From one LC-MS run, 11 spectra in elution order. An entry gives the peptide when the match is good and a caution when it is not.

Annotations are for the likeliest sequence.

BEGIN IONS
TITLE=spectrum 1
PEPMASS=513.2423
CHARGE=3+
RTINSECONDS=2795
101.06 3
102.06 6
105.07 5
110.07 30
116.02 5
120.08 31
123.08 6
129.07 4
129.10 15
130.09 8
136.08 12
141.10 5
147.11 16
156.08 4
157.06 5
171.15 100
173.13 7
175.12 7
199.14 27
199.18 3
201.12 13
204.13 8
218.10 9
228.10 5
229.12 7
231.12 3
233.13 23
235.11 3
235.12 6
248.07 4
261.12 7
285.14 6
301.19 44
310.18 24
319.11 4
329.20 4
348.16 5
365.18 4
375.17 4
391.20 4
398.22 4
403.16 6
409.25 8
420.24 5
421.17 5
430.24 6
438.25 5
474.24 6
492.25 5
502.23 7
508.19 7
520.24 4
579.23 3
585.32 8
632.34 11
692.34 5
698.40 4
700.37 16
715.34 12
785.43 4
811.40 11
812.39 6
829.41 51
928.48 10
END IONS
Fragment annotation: y1 at 147.11; y2 at 204.13; y3 at 301.19; y4 at 438.25; y5 at 585.32; y6 at 698.40; y7 at 785.43; b2 at 261.12; b3 at 348.16; b4 at 508.19; b5 at 579.23; y1-18 at 129.10; y1-17 at 130.09; y4-18 at 420.24; a2 at 233.13; internal SC(+57.02)A at 319.11; internal LFH at 398.22; immonium H at 110.07; immonium F at 120.08; immonium Y at 136.08
Assignment: PYSC(+57.02)ASSSLFHPGK
Est. probability: 0.99
Other possibilities: none
Modified residues: carbamidomethylation on C4
Calculated monoisotopic mass: 1536.7031 Da
Order taken from the database: P1-Y2

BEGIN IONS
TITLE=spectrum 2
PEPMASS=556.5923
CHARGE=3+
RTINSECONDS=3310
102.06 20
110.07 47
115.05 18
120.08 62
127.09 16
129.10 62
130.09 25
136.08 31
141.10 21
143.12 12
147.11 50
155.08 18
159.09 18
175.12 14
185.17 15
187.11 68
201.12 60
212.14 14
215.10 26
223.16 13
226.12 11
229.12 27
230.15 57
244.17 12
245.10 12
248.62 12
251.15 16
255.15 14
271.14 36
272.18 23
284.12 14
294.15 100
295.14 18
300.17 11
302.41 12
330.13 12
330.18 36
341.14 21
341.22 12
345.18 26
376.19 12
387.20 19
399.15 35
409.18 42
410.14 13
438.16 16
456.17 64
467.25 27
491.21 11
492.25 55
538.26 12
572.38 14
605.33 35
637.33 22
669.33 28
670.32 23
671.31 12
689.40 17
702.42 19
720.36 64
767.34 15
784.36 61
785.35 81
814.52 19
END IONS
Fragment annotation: y1 at 147.11; y2 at 294.15; y3 at 409.18; y5 at 669.33; y6 at 784.36; b2 at 330.18; b3 at 387.20; b5(2+) at 271.14; b6 at 670.32; b7 at 785.35; y1-18 at 129.10; y1-17 at 130.09; y2-64 at 230.15; y3-64 at 345.18; y4-64 at 492.25; y5-64 at 605.33; y6-64 at 720.36; b7-18 at 767.34; b9-18(2+) at 491.21; internal PGE at 284.12; internal DVD at 330.13; internal GPGE at 341.14; internal DLF at 376.19; internal PGED at 399.15; internal FDM(+15.99) at 410.14; immonium E at 102.06; immonium F at 120.08
Assignment: SK(+114.04)GPGEDVDLFDM(+15.99)K
Est. probability: 0.99
Other possibilities: none
Modified residues: a diglycine remnant of ubiquitin on K2 and oxidation on M13
Calculated monoisotopic mass: 1666.7509 Da
Peptide ends: one end was not made by the enzyme
Order taken from the database: S1-K2, P4-G5, L10-F11

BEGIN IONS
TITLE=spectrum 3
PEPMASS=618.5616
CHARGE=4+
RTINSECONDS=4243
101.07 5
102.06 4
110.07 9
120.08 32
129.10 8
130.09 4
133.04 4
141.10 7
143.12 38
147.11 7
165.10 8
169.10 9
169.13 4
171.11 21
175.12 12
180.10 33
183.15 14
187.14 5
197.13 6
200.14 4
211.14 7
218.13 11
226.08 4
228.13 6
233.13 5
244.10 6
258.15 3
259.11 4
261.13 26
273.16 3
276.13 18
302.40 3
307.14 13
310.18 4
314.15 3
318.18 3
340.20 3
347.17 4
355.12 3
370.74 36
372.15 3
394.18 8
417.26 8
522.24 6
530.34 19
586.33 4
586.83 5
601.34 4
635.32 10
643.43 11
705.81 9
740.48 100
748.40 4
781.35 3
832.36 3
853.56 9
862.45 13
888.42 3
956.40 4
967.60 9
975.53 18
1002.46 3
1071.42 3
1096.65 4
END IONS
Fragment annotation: y1 at 147.11; y2 at 307.14; y8 at 956.40; y9 at 1071.42; y11(2+) at 705.81; b2 at 211.14; y1-18 at 129.10; y1-17 at 130.09; a2 at 183.15; immonium Q at 101.07; immonium E at 102.06; immonium H at 110.07; immonium F at 120.08; immonium C(cam) at 133.04
Assignment: LPALTVHVTQPK(+114.04)DGGFC(+57.02)EVC(+57.02)K at M+1
Est. probability: 0.85
Other possibilities: none
Modified residues: a diglycine remnant of ubiquitin on K12, carbamidomethylation on C17 and carbamidomethylation on C20
Calculated monoisotopic mass: 2469.2145 Da
Order taken from the database: L1-P2, A3-Q10, P11-K12, G14-V19

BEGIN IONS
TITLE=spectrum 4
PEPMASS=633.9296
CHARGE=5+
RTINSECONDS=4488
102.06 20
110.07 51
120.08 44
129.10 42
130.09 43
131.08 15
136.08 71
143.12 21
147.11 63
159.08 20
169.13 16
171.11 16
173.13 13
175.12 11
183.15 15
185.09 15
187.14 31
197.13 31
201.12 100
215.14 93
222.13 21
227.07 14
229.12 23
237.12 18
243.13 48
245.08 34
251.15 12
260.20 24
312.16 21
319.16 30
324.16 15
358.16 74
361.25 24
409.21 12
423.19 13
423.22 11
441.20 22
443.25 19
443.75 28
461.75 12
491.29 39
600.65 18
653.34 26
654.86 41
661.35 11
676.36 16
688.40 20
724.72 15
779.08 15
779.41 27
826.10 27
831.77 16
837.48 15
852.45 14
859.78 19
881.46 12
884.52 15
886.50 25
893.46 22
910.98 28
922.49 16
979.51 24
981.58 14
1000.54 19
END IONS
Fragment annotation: y1 at 147.11; y2 at 260.20; y3 at 361.25; y7 at 837.48; y8 at 1000.54; y14(2+) at 910.98; y15(2+) at 979.51; y15(3+) at 653.34; y17(3+) at 724.72; y18(3+) at 779.08; y20(3+) at 831.77; b2 at 243.13; b3 at 358.16; y1-18 at 129.10; y1-17 at 130.09; a2 at 215.14; internal TG-28 at 131.08; internal TG at 159.08; internal TV-28 at 173.13; internal TV at 201.12; internal EN(+0.98)-18 at 227.07; internal N(+0.98)I at 229.12; internal EN(+0.98) at 245.08; internal IH at 251.15; internal TGTY at 423.19; immonium E at 102.06; immonium H at 110.07; immonium F at 120.08; immonium Y at 136.08; y18(3+)+i at 779.41
Assignment: LEN(+0.98)ITTGTYTIHAQK(+114.04)EHLYFETVTIK
Est. probability: 0.90
Other possibilities: none
Modified residues: deamidation on N3 and a diglycine remnant of ubiquitin on K15
Calculated monoisotopic mass: 3164.6030 Da
Order taken from the database: L1-E2, I4-T6, G7-T8, T10-I11, A13-L18, F20-V23

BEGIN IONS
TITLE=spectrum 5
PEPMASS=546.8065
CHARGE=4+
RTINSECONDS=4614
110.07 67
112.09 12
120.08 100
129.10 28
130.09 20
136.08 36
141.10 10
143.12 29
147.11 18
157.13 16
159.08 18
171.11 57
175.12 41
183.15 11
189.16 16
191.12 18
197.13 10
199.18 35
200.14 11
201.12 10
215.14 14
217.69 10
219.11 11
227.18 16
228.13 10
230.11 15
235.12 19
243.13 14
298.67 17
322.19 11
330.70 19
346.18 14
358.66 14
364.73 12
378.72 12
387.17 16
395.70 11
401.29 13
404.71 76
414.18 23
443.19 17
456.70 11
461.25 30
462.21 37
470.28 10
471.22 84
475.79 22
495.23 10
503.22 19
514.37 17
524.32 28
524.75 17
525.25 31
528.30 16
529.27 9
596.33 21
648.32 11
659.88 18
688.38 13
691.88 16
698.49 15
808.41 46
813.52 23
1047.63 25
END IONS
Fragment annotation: y1 at 175.12; y3 at 401.29; y4 at 514.37; y6 at 698.49; y7 at 813.52; y8(2+) at 475.79; y9 at 1047.63; y9(2+) at 524.32; y12(2+) at 691.88; b2 at 219.11; b3 at 461.25; b5 at 688.38; y12-64(2+) at 659.88; a2 at 191.12; internal K(+114.04)NL at 470.28; immonium H at 110.07; immonium R-17 at 112.09; immonium F at 120.08
Assignment: FAK(+114.04)NLLTSM(+15.99)PHDAIILLR at M+1
Est. probability: 0.99
Other possibilities: none
Modified residues: a diglycine remnant of ubiquitin on K3 and oxidation on M9
Calculated monoisotopic mass: 2182.1932 Da
Order taken from the database: F1-A2, N4-L5, T7-M9, A13-I14

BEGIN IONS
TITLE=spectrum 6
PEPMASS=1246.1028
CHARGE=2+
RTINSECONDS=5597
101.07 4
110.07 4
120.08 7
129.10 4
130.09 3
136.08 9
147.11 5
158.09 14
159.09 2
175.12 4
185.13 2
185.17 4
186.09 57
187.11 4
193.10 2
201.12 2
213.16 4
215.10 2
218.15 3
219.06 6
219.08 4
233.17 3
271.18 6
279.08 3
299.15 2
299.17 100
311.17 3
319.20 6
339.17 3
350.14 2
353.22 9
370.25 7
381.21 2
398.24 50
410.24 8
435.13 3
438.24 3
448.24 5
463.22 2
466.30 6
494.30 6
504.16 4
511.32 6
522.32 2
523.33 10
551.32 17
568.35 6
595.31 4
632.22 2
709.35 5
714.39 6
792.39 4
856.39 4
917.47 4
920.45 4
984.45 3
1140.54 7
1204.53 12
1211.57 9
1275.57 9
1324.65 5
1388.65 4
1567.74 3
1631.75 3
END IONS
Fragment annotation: y1 at 147.11; y2 at 218.15; y3 at 319.20; y4 at 448.24; y5 at 595.31; y6 at 709.35; y7 at 856.39; y8 at 984.45; y10 at 1204.53; y11 at 1275.57; y12 at 1388.65; y14 at 1631.75; b2 at 186.09; b3 at 299.17; b4 at 398.24; b5 at 511.32; b6 at 568.35; b9 at 917.47; y1-18 at 129.10; y1-17 at 130.09; y2-17 at 201.12; y7-64 at 792.39; y8-64 at 920.45; y10-64 at 1140.54; y11-64 at 1211.57; y12-64 at 1324.65; a2 at 158.09; a3 at 271.18; a4 at 370.25; internal AL at 185.13; internal LV-28 at 185.17; internal LV at 213.16; internal GYE at 350.14; internal LGYE at 463.22; immonium Q at 101.07; immonium F at 120.08; immonium Y at 136.08; immonium W at 159.09
Assignment: (+57.02)-GALVLGYEGWLAGYQM(+15.99)NFETAK
Est. probability: 0.70
Other possibilities: none

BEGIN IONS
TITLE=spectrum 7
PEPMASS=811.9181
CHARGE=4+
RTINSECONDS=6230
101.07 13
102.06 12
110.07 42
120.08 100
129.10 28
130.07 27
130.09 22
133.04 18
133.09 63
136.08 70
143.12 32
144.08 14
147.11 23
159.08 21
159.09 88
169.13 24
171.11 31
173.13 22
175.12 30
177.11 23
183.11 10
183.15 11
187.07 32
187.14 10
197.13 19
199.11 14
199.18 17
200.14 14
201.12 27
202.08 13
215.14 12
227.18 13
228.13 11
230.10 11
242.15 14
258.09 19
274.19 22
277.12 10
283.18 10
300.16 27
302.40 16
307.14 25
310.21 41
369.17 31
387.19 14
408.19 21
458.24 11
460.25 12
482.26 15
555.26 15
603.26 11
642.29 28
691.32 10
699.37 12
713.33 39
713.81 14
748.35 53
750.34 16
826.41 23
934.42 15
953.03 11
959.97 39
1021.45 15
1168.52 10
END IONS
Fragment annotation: y1 at 147.11; y2 at 307.14; y3 at 408.19; y4 at 555.26; y5 at 642.29; y6 at 713.33; y7 at 826.41; y16(2+) at 959.97; b2 at 187.07; b3 at 300.16; b4 at 387.19; y1-18 at 129.10; y1-17 at 130.09; b4-18 at 369.17; b5-18 at 482.26; a2 at 159.08; internal PVL at 310.21; internal PTSTTN(+0.98) at 603.26; immonium Q at 101.07; immonium E at 102.06; immonium F at 120.08; immonium C(cam) at 133.04
Assignment: DALSLQFEPVLLPTSTTN(+0.98)FTK(+114.04)IASFTC(+57.02)K
Est. probability: 0.90
Other possibilities: none
Modified residues: deamidation on N18, a diglycine remnant of ubiquitin on K21 and carbamidomethylation on C27
Calculated monoisotopic mass: 3243.6373 Da
Order taken from the database: D1-A2, L5-L12, P13-K21

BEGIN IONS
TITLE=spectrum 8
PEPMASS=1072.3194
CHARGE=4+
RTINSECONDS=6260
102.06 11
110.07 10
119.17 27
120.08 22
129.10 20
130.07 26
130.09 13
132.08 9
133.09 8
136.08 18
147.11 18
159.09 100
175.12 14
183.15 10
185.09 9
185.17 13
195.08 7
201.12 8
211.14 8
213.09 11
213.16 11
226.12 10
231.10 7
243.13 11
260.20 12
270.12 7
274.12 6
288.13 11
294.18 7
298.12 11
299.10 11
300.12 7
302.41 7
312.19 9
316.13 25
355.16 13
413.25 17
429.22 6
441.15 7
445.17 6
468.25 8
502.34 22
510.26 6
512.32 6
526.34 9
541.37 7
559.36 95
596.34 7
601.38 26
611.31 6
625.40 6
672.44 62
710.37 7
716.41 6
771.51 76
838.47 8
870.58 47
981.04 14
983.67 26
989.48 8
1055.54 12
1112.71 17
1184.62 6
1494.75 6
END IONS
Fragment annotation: y1 at 147.11; y2 at 260.20; y3 at 502.34; y4 at 559.36; y5 at 672.44; y6 at 771.51; y7 at 870.58; y8 at 983.67; y9 at 1112.71; b2 at 231.10; b10 at 1184.62; b25(2+) at 1494.75; y1-18 at 129.10; y1-17 at 130.09; b2-18 at 213.09; b3-18 at 300.12; b5-18 at 510.26; b6-18 at 611.31; a1 at 102.06; internal PL-28 at 183.15; internal SP at 185.09; internal LV-28 at 185.17; internal SI at 201.12; internal PL at 211.14; internal LV at 213.16; internal PQ at 226.12; internal EL at 243.13; internal LC(+57.02) at 274.12; internal EW-28 at 288.13; internal PLT-18 at 294.18; internal EW-18 at 298.12; internal PLT at 312.19; internal EW at 316.13; internal PQE at 355.16; internal LGK(+114.04) at 413.25; internal LEW at 429.22; internal EWE at 445.17; internal PQEL at 468.25; internal VLGK(+114.04) at 512.32; internal LGK(+114.04)L at 526.34; internal PQELLE at 710.37; immonium Y at 136.08; immonium W at 159.09
Assignment: ETSPLTAEK(+114.04)LC(+57.02)IYTDNSIKPQELLEWELVVLGK(+114.04)LK
Est. probability: 0.30
Other possibilities: ETSPLTAEKLC(+57.02)IYTDNSIK(+114.04)PQELLEWELVVLGK(+114.04)LK (confidence 0.05)
The doubt is over which residue is modified.

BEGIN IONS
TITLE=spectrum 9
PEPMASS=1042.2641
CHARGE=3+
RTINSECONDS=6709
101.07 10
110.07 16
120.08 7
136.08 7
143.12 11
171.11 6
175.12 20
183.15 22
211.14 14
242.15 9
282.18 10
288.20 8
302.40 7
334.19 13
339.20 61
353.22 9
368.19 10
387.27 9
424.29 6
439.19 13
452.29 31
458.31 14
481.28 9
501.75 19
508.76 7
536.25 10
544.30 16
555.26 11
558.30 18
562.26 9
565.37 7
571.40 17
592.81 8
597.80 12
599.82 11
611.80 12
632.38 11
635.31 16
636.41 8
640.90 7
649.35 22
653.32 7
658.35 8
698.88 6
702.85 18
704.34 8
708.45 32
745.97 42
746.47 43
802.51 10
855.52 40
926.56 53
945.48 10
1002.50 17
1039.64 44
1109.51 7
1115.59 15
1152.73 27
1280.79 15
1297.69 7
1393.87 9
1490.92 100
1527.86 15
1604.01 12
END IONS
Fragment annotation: nothing assigned
Assignment: unknown

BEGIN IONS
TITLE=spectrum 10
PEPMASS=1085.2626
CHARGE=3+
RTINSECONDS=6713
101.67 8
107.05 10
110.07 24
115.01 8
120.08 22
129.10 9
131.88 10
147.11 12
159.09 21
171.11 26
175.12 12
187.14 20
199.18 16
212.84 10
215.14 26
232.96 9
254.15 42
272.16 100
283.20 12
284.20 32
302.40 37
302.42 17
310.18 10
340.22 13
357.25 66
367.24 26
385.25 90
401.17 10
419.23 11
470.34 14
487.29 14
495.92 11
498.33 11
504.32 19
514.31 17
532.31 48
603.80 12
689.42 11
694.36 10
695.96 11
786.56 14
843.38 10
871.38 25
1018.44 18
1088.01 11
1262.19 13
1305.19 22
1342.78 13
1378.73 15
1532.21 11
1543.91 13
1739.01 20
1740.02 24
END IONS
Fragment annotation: y1 at 147.11; y6 at 689.42; y12 at 1342.78; y16 at 1739.01; y23(2+) at 1305.19; b2 at 215.14; b3 at 272.16; b4 at 385.25; b5 at 498.33; y1-18 at 129.10; b3-18 at 254.15; b4-18 at 367.24; a2 at 187.14; a4 at 357.25; a5 at 470.34; internal GL at 171.11; internal GLL at 284.20; internal PTSD at 401.17; immonium H at 110.07; immonium F at 120.08; immonium W at 159.09; y16+i at 1740.02
Assignment: ITGLLFPTSDFWHPVVTPALVC(+57.02)LSQLLTK
Est. probability: 0.90
Other possibilities: none
Modified residues: carbamidomethylation on C22
Calculated monoisotopic mass: 3252.7621 Da
Order taken from the database: I1-T2, P7-H13, P14-T17, P18-L23, S24-T28

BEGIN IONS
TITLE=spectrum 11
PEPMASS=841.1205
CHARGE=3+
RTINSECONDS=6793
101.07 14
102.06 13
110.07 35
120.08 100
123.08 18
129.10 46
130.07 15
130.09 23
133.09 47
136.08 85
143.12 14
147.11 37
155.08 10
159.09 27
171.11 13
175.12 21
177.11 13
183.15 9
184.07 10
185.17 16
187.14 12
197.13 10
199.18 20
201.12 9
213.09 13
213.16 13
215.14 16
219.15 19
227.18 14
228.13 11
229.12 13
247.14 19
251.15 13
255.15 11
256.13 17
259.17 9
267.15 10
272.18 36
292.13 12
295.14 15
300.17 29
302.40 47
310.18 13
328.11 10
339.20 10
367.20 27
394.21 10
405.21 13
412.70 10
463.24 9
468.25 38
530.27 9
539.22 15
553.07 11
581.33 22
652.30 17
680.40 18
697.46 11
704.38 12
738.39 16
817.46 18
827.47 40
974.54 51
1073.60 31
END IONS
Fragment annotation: y1 at 147.11; y2 at 310.18; y3 at 367.20; y4 at 468.25; y5 at 581.33; y6 at 680.40; y7 at 827.47; y8 at 974.54; y9 at 1073.60; b2 at 300.17; b3 at 463.24; b5 at 704.38; b6 at 817.46; y1-18 at 129.10; y1-17 at 130.09; a2 at 272.18; internal LV-28 at 185.17; internal TL-28 at 187.14; internal TL-18 at 197.13; internal LL-28 at 199.18; internal LD-28 at 201.12; internal LV at 213.16; internal TL at 215.14; internal VF-28 at 219.15; internal LL at 227.18; internal LD at 229.12; internal VF at 247.14; internal FF-28 at 267.15; internal YQ at 292.13; internal FF at 295.14; internal VFF at 394.21; internal LYQ at 405.21; immonium Q at 101.07; immonium E at 102.06; immonium F at 120.08; immonium Y at 136.08; immonium W at 159.09
Assignment: WLYQLLDETATLVFFVLTGYK at M+1
Est. probability: 0.99
Other possibilities: none
Modified residues: none
Calculated monoisotopic mass: 2519.3352 Da
Order taken from the database: W1-L2, Q4-L5, D7-L12

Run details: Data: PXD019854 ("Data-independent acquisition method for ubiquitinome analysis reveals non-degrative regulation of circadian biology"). Sample from Homo sapiens. Cleavage enzyme: trypsin. The fragmentation method was HCD, and the measurements were made on Q Exactive.